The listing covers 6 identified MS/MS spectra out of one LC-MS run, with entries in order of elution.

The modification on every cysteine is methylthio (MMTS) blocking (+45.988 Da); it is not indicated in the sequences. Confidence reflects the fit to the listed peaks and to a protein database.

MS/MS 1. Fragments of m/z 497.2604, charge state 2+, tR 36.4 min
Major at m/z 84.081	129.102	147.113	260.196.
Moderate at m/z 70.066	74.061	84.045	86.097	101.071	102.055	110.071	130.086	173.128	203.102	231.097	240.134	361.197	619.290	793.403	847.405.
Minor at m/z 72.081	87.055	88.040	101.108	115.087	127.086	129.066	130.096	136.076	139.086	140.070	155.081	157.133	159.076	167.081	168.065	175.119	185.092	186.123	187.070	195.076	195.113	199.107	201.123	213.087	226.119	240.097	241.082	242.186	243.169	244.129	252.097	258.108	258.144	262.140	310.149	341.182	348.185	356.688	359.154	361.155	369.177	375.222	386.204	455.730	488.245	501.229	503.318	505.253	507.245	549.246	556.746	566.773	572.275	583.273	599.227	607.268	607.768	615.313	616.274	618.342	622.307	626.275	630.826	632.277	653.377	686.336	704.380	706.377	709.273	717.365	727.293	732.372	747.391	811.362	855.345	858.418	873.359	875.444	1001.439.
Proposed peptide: SRFNNLDK
Reliability: very likely
Mods: none
Bonds covered: 4 of 7
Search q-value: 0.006
Peak assignments: 147.113: y1, 262.140: y2, 375.222: y3, 505.253: b4, 619.290: b5, 310.149: b5++, 732.372: b6, 847.405: b7, 129.102: y1-H2O, 130.086: y1-NH3, 244.129: y2-H2O, 704.380: a6, 488.245: parent-H2O++, 84.081: immonium K-NH3, 86.097: immonium L/I, 87.055: immonium N, 88.040: immonium D, 101.108: immonium K

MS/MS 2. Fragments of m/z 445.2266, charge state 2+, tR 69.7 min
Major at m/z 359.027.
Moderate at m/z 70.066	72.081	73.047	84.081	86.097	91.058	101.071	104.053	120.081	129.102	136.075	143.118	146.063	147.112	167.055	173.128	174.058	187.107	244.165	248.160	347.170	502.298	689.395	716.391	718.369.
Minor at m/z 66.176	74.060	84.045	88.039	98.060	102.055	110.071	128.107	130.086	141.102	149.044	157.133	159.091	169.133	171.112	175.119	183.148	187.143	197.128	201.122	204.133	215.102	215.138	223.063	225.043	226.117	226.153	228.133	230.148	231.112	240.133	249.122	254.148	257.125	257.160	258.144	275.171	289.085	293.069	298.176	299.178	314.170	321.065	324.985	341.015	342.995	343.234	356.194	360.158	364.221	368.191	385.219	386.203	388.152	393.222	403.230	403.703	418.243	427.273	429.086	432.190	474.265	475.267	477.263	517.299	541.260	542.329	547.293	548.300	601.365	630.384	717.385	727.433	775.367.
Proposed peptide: (ac)-MDVVQQK
Reliability: near certain
Mods: acetylation on the N-terminus
Bonds covered: 6 of 6
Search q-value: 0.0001
Peak assignments: 147.112: y1, 275.171: y2, 403.230: y3, 502.298: y4, 601.365: y5, 716.391: y6, 174.058: b1, 289.085: b2, 388.152: b3, 129.102: y1-H2O, 130.086: y1-NH3, 257.160: y2-H2O, 258.144: y2-NH3, 385.219: y3-H2O, 386.203: y3-NH3, 146.063: a1, 360.158: a3, 314.170: DVV internal, 356.194: VQQ internal, 72.081: immonium V, 84.045: immonium Q-NH3, 84.081: immonium K-NH3, 88.039: immonium D, 101.071: immonium Q, 104.053: immonium M

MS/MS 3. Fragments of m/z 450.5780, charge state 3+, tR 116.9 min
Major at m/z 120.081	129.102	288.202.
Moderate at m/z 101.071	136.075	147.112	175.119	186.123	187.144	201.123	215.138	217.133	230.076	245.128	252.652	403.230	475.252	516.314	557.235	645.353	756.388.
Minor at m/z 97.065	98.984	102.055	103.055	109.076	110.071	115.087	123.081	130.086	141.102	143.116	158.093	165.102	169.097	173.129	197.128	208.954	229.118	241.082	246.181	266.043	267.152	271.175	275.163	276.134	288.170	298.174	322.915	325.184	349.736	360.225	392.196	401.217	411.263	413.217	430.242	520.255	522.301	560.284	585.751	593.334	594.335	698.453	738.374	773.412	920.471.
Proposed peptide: GKPFFQELDIR
Reliability: near certain
Mods: none
Bonds covered: 8 of 10
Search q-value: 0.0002
Peak assignments: 175.119: y1, 288.202: y2, 403.230: y3, 516.314: y4, 645.353: y5, 773.412: y6, 920.471: y7, 186.123: b2, 430.242: b4, 158.093: y1-NH3, 271.175: y2-NH3, 756.388: y6-NH3, 169.097: b2-NH3, 413.217: b4-NH3, 560.284: b5-NH3, 201.123: LD-CO internal, 217.133: PF-CO internal, 229.118: LD internal, 245.128: PF internal, 276.134: FQ internal, 392.196: PFF internal, 520.255: PFFQ internal, 101.071: immonium Q, 102.055: immonium E, 120.081: immonium F

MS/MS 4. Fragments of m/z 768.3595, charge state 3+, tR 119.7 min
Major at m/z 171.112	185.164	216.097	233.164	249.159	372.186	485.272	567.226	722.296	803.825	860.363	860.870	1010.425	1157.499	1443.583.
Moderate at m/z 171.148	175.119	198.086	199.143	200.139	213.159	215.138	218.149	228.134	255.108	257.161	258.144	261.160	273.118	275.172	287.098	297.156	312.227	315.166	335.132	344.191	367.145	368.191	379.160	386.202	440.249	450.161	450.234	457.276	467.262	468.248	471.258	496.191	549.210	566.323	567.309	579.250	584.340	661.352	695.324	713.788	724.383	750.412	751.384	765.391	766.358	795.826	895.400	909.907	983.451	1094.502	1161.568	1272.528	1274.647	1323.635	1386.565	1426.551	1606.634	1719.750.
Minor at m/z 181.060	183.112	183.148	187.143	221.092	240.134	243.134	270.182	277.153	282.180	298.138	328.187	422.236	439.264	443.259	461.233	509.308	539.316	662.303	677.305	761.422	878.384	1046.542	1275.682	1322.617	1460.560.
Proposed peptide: LGSQVVLYGNDFDEAKAECAK
Reliability: near certain
Mods: only the fixed ones
Bonds covered: 18 of 20
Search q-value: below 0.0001
Peak assignments: 218.149: y2, 367.145: y3, 496.191: y4, 567.226: y5, 695.324: y6, 766.358: y7, 895.400: y8, 1010.425: y9, 1157.499: y10, 579.250: y10++, 1272.528: y11, 1386.565: y12, 1443.583: y13, 722.296: y13++, 1606.634: y14, 803.825: y14++, 1719.750: y15, 860.363: y15++, 909.907: y16++, 171.112: b2, 258.144: b3, 386.202: b4, 485.272: b5, 584.340: b6, 200.139: y2-H2O, 549.210: y5-H2O, 677.305: y6-H2O, 878.384: y8-NH3, 1426.551: y13-NH3, 713.788: y13-NH3++, 240.134: b3-H2O, 368.191: b4-H2O, 467.262: b5-H2O, 468.248: b5-NH3, 566.323: b6-H2O, 567.309: b6-NH3, 457.276: a5, 171.148: VV-CO internal, 185.164: VL-CO internal, 198.086: SQ-H2O internal, 199.143: VV internal, 213.159: VL internal, 216.097: SQ internal, 221.092: YG internal, 228.134: QV internal, 249.159: LY-CO internal, 255.108: GSQ-H2O internal, 273.118: GSQ internal, 277.153: LY internal, 287.098: GND internal, 297.156: SQV-H2O internal, 312.227: VVL internal, 315.166: SQV internal, 335.132: YGN internal, 372.186: GSQV internal, 450.161: YGND internal, 860.870: y15++ M+1

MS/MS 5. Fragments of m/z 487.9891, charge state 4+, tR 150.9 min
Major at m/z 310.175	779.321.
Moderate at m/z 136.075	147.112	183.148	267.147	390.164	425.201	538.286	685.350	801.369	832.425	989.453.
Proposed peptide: DGGHHQFPLQFFIDYK
Reliability: near certain
Mods: none
Bonds covered: 8 of 15
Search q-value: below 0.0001
Peak assignments: 147.112: y1, 310.175: y2, 425.201: y3, 538.286: y4, 685.350: y5, 832.425: y6, 779.321: b7, 390.164: b7++, 989.453: b9, 136.075: immonium Y

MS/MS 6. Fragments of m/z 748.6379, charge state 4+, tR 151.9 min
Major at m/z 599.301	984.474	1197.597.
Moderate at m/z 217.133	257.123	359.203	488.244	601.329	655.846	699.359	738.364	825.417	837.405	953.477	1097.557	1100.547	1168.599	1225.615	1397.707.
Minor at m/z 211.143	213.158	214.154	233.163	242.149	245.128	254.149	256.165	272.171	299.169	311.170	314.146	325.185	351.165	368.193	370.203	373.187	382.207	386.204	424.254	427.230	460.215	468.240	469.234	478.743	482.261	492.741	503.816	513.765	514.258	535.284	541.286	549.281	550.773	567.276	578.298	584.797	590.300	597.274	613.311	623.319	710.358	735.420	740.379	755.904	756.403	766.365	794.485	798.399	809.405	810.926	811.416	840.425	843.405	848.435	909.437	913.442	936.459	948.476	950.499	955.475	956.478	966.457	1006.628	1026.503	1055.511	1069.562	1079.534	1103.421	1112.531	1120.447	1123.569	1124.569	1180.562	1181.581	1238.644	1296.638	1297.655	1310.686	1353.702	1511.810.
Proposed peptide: AALETHDVFLAGAGQLSLPFQSHIESPR
Reliability: near certain
Mods: none
Bonds covered: 19 of 27
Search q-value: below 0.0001
Peak assignments: 272.171: y2, 359.203: y3, 488.244: y4, 601.329: y5, 825.417: y7, 953.477: y8, 1100.547: y9, 550.773: y9++, 1197.597: y10, 599.301: y10++, 1310.686: y11, 655.846: y11++, 1397.707: y12, 699.359: y12++, 755.904: y13++, 848.435: y15++, 256.165: b3, 623.319: b6, 837.405: b8, 984.474: b9, 492.741: b9++, 1097.557: b10, 549.281: b10++, 1168.599: b11, 584.797: b11++, 1225.615: b12, 613.311: b12++, 936.459: y8-NH3, 1180.562: y10-NH3, 590.300: y10-H2O++, 810.926: y14-H2O++, 811.416: y14-NH3++, 1069.562: y20-NH3++, 468.240: b5-H2O, 966.457: b9-H2O, 956.478: a9, 211.143: LP internal, 214.154: QL-CO internal, 217.133: PF-CO internal, 242.149: QL internal, 245.128: PF internal, 257.123: AGQ internal, 299.169: GQL internal, 314.146: GAGQ internal, 373.187: PFQ internal, 386.204: GQLS internal, 460.215: PFQS internal, 597.274: PFQSH internal, 710.358: PFQSHI internal, 756.403: y13++ M+1

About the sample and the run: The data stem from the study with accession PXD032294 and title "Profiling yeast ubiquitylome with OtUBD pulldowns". The biological source of the sample is Saccharomyces cerevisiae. Recorded for this sample: material: whole cell lysate, affinity pulldown eluate; medium: YPD; time: mid-exponential phase. Protein cleavage by trypsin. Run on Q Exactive.